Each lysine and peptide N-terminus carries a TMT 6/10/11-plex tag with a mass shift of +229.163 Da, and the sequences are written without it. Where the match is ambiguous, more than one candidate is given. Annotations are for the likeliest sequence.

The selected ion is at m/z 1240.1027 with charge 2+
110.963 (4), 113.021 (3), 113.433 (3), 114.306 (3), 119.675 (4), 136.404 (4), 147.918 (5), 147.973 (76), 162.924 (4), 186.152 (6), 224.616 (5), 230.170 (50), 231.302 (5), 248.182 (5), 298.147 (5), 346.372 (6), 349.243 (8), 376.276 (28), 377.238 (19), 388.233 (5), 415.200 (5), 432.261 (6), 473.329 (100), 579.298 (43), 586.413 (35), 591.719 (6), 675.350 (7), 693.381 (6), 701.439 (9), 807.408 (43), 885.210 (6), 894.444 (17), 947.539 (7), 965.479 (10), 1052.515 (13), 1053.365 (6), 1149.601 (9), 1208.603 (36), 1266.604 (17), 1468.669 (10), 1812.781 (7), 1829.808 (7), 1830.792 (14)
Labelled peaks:
ion	m/z
y1	376.276
y2	473.329
y3	586.413
y4	701.439
b1	377.238
b3	579.298
b5	807.408
b6	894.444
b7	965.479
b8	1052.515
b10	1266.604
b12	1468.669
y6-CH4SO	947.539
y8-CH4SO	1149.601
a1	349.243
intact tag	230.170
Peptide candidates:
* FSDLDSASVDSDM(ox)YDLPK - confident
Modified residues: oxidation on M13; Theoretical neutral mass: 2478.1878 Da; Precursor mass error: +1.2 ppm; Explained intensity: 63%; Bond coverage: 12 of 17; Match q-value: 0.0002; Observed mass: 2478.191 Da; Residues whose order the peaks leave open: S2-D3, L4-D5, V9-D10, S11-D12, M13-Y14

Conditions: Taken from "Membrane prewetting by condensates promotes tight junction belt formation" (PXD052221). Species: Canis lupus familiaris. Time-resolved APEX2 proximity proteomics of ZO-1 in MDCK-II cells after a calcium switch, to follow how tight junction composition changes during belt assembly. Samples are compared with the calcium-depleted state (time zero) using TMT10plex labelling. Experimental condition: strain: MDCK-II. Cleavage enzyme: trypsin. Measured on Orbitrap Fusion Lumos.